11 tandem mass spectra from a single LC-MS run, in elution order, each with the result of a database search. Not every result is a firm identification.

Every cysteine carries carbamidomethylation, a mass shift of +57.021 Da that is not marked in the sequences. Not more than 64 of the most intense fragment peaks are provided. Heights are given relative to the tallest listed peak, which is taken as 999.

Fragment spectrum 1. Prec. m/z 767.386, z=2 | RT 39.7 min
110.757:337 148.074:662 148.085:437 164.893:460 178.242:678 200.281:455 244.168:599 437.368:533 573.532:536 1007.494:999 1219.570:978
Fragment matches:
244.168 → y2 +PK
1007.494 → b9
1219.570 → b11 +PD
ID: RVENPPENAPDAPK - low, 60%

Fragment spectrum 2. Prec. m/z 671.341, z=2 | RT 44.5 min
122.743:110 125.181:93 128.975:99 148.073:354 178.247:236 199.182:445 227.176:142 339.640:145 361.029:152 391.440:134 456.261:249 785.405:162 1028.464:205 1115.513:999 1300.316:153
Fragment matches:
456.261 → y4
785.405 → y7 +NQS
1028.464 → y9 +DQ
1115.513 → y10 +S
227.176 → b2 +LI
199.182 → a2
ID: LISDQNQSPSPR - high, 90%
Bond coverage: 4 of 11
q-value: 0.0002
Protein: RRM domain-containing protein (CELE_H05C05.1, H2L0A8)

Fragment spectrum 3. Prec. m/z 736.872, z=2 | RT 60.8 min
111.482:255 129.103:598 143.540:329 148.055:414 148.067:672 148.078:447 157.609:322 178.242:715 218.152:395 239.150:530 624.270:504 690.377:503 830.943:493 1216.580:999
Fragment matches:
218.152 → y2 +AK
690.377 → y7
1216.580 → y11
129.103 → y1-H2O
239.150 → b2-H2O
ID: KQFESYGNITSAK - high, 90%
Bond coverage: 3 of 12
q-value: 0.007

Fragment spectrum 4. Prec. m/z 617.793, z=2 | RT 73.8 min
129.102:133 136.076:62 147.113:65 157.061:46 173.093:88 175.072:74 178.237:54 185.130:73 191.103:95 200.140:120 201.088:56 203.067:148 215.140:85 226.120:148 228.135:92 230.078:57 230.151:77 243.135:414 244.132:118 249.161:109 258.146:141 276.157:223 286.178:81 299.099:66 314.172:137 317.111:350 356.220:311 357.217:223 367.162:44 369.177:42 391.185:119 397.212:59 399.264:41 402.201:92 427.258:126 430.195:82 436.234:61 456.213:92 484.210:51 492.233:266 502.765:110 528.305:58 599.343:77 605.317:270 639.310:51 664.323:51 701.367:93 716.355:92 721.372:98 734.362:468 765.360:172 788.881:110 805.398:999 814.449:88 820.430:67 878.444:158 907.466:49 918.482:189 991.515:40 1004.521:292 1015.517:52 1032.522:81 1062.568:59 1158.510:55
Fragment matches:
147.113 → y1 +K
276.157 → y2 +E
391.185 → y3 +D
492.233 → y4 +T
605.317 → y5 +I
734.362 → y6 +E
805.398 → y7 +A
918.482 → y8 +L
1032.522 → y9 +N
203.067 → b2 +SD
317.111 → b3 +N
430.195 → b4 +L
129.102 → y1-H2O
258.146 → y2-H2O
716.355 → y6-H2O
299.099 → b3-H2O
484.210 → b5-NH3
175.072 → a2
402.201 → a4
173.093 → int. AE-CO
185.130 → int. LA
200.140 → int. NL-CO
201.088 → int. AE
215.140 → int. IT
228.135 → int. NL
230.078 → int. DN
243.135 → int. EI
314.172 → int. LAE
427.258 → int. LAEI
ID: SDNLAEITDEK - very high, 99%
Bond coverage: 9 of 10
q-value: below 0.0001
Protein: Calponin-like protein OV9M (clik-1, Q23050)

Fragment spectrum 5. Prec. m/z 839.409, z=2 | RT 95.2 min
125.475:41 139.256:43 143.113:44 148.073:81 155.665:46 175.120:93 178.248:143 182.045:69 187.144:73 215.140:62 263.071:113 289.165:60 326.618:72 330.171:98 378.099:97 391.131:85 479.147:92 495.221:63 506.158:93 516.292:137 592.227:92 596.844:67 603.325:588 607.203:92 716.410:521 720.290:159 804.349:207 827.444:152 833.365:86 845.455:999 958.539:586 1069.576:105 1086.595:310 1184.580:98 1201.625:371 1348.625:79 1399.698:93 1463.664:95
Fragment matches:
175.120 → y1 +R
289.165 → y2 +N
516.292 → y4 +NL
603.325 → y5 +S
716.410 → y6 +I
845.455 → y7 +E
958.539 → y8 +I
1086.595 → y9 +Q
1201.625 → y10 +D
215.140 → b2 +IT
330.171 → b3 +D
592.227 → b5 +M(ox)D
720.290 → b6 +Q
827.444 → y7-H2O
1069.576 → y9-NH3
1399.698 → y12-CH4SO
187.144 → a2
263.071 → int. DM(ox)
378.099 → int. DM(ox)D
391.131 → int. M(ox)DQ
479.147 → int. TDM(ox)D
506.158 → int. DM(ox)DQ
ID: ITDM(ox)DQIEISNLNR - very high, 99%
Bond coverage: 11 of 13
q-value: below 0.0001
Protein: E1 ubiquitin-activating enzyme (uba-1, Q27481)

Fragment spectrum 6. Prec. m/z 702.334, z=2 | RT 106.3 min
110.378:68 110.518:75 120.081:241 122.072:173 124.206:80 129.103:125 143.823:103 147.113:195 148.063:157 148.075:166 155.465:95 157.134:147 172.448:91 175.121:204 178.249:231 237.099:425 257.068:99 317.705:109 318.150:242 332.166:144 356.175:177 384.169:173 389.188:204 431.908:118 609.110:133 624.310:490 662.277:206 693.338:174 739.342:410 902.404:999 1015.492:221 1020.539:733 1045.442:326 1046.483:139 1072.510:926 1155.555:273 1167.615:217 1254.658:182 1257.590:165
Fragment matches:
175.121 → y1 +R
624.310 → y5
739.342 → y6 +D
902.404 → y7 +Y
1015.492 → y8 +I
1072.510 → y9 +G
332.166 → b3 +ALM(ox)
389.188 → b4 +G
1155.555 → y10-CH4SO
157.134 → a2
693.338 → precursor-H2O^2+
318.150 → int. LM(ox)G
120.081 → Imm-F
ID: ALM(ox)GIYDQFSSR - very high, 99%
Bond coverage: 6 of 11
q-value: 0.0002
Protein: CCR4-NOT transcription complex subunit let-711 (let-711, Q20937)

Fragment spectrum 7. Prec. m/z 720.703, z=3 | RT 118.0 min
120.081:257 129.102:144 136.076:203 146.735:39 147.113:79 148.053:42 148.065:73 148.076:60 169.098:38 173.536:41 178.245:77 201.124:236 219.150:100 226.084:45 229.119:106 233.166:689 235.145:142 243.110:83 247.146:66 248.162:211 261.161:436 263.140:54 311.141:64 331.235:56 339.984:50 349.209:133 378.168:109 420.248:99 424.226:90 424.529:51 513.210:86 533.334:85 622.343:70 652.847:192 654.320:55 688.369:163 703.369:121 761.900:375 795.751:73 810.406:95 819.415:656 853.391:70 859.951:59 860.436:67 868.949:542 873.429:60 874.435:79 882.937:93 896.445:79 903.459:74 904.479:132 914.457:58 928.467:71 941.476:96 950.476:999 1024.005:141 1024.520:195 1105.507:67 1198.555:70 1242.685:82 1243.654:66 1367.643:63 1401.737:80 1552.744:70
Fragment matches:
147.113 → y1 +K
248.162 → y2 +T
349.209 → y3 +T
420.248 → y4 +A
533.334 → y5 +L
652.847 → y13^2+
688.369 → y14^2+ +A
761.900 → y15^2+ +F
819.415 → y16^2+ +D
868.949 → y17^2+ +V
950.476 → y18^2+ +Y
1024.005 → y19^2+ +F
261.161 → b2 +LF
424.226 → b3 +Y
129.102 → y1-H2O
810.406 → y16-H2O^2+
859.951 → y17-H2O^2+
860.436 → y17-NH3^2+
941.476 → y18-H2O^2+
233.166 → a2
235.145 → int. YV-CO
263.140 → int. YV
311.141 → int. FY
378.168 → int. YVD
120.081 → Imm-F
136.076 → Imm-Y
ID: LFYVDFAGSRPTGSELATTK - very high, 99%
Bond coverage: 12 of 19
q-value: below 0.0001
Protein: Probable calcium-binding mitochondrial carrier K02F3.2 (K02F3.2, Q21153)

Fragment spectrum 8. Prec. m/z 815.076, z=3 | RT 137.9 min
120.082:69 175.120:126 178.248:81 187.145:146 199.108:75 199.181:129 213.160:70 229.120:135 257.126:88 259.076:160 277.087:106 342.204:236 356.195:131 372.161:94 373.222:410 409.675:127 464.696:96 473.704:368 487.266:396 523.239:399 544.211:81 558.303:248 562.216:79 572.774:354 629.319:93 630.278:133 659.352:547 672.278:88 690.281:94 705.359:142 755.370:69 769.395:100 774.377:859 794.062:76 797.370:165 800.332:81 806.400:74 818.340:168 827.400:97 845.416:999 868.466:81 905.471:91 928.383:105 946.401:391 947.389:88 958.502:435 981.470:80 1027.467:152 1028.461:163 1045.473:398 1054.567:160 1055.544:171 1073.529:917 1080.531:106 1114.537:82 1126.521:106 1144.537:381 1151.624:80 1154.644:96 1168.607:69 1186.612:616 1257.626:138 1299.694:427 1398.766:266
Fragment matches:
175.120 → y1 +R
373.222 → y3 +PT
487.266 → y4 +N
558.303 → y5 +A
659.352 → y6 +T
774.377 → y7 +D
845.416 → y8 +A
958.502 → y9 +L
1073.529 → y10 +D
1186.612 → y11 +I
1299.694 → y12 +I
1398.766 → y13 +V
277.087 → b2 +EM(ox)
562.216 → b5 +IGD
690.281 → b6 +Q
818.340 → b7 +Q
946.401 → b8 +Q
1045.473 → b9 +V
1144.537 → b10 +V
1257.626 → b11 +I
356.195 → y3-NH3
827.400 → y8-H2O
1168.607 → y11-H2O
259.076 → b2-H2O
372.161 → b3-H2O
544.211 → b5-H2O
800.332 → b7-H2O
928.383 → b8-H2O
981.470 → b9-CH4SO
1027.467 → b9-H2O
1080.531 → b10-CH4SO
1126.521 → b10-H2O
199.108 → int. PT
213.160 → int. VI
229.120 → int. ID
257.126 → int. QQ
342.204 → int. IID
ID: EM(ox)IGDQQQVVIIDLADTANPTR - very high, 99%
Bond coverage: 17 of 21
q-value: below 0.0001
Protein: Probable clathrin heavy chain 1 (chc-1, P34574)

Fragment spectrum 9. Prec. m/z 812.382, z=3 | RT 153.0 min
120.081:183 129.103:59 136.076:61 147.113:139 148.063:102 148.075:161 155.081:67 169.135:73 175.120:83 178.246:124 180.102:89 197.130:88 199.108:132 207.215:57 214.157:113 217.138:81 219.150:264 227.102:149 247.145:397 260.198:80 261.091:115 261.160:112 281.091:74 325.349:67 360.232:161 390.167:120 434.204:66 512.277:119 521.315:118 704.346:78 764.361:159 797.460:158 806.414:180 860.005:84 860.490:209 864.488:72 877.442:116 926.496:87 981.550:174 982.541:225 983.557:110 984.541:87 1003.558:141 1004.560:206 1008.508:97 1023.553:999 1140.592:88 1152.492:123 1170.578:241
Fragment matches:
147.113 → y1 +K
260.198 → y2 +I
521.315 → y4 +NF
261.160 → y4^2+
797.460 → y6 +YL
926.496 → y7 +E
1023.553 → y8 +P
512.277 → y8^2+
1170.578 → y9 +M(ox)
247.145 → b2 +VF
360.232 → b3 +I
1152.492 → b9
129.103 → y1-H2O
219.150 → a2
199.108 → int. PE-CO
227.102 → int. PE
261.091 → int. ME
390.167 → int. PEY
764.361 → int. PEYLNF
120.081 → Imm-F
136.076 → Imm-Y
ID: VFIMENCEELM(ox)PEYLNFIK - high, 95%
Bond coverage: 10 of 18
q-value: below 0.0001
Protein: Heat shock protein 90 (hsp-90, Q18688)

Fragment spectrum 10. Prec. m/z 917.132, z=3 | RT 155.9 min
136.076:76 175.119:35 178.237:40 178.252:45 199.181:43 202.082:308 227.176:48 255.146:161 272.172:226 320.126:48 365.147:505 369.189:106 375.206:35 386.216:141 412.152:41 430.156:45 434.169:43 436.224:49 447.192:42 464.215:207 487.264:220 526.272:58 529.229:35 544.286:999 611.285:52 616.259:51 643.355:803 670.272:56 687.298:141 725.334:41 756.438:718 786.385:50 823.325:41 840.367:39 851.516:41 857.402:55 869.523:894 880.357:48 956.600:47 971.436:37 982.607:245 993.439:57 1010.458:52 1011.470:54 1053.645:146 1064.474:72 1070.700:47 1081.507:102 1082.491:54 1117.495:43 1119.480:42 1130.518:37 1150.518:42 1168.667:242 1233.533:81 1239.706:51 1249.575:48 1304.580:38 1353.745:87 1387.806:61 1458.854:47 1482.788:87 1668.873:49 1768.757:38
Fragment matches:
175.119 → y1 +R
272.172 → y2 +P
386.216 → y3 +N
487.264 → y4 +T
544.286 → y5 +G
643.355 → y6 +V
756.438 → y7 +L
869.523 → y8 +L
982.607 → y9 +I
1053.645 → y10 +A
1168.667 → y11 +D
1239.706 → y12 +A
1353.745 → y13 +N
1482.788 → y14 +E
202.082 → b2 +SN
365.147 → b3 +Y
464.215 → b4 +V
611.285 → b5 +F
725.334 → b6 +N
1010.458 → b9 +DGI
1081.507 → b10 +A
255.146 → y2-NH3
369.189 → y3-NH3
526.272 → y5-H2O
851.516 → y8-H2O
447.192 → b4-NH3
823.325 → b7-NH3
880.357 → b8-NH3
993.439 → b9-NH3
1064.474 → b10-NH3
1150.518 → b11-H2O
1249.575 → b12-H2O
199.181 → int. IL-CO
227.176 → int. IL
430.156 → int. ENAD
434.169 → int. FNDG
136.076 → Imm-Y
1011.470 → b9 13C
ID: SNYVFNDGIASVENADAILLVGTNPR - very high, 99%
Bond coverage: 21 of 25
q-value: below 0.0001
Protein: NADH-ubiquinone oxidoreductase 75 kDa subunit, mitochondrial (nuo-5, Q9N4Y8)

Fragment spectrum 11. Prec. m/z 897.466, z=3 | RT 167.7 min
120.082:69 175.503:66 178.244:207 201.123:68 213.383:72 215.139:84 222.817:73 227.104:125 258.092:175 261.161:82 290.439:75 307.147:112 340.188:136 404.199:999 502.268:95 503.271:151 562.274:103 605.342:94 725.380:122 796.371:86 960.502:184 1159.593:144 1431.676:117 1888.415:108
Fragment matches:
307.147 → y2 +CK
404.199 → y3 +P
503.271 → y4 +V
215.139 → b2 +LT
960.502 → b9-H2O
227.104 → int. PE
258.092 → int. PC
340.188 → int. LPE
120.082 → Imm-F
ID: LTETFATTLPEIITADELDLVPCK - low, 60%

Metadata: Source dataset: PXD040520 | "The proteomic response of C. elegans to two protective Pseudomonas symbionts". Taxonomy: Caenorhabditis elegans. About 1,500 worms per replicate were lysed with SDS/guanidinium buffer, sonicated with glass beads, reduced, alkylated and digested by SP3. Label-free DDA HCD nanoLC-MS/MS used a 2 h gradient on a 50 cm C18 column with an Orbitrap Fusion Lumos. Conditions of this sample: material: whole body; genotype: wild type; treatment: Pseudomonas lurida MYb11; time: 12 h post L4 (young adult); medium: peptone-free medium plates. Protease: trypsin. Instrument: Orbitrap Fusion Lumos (fragmentation by HCD).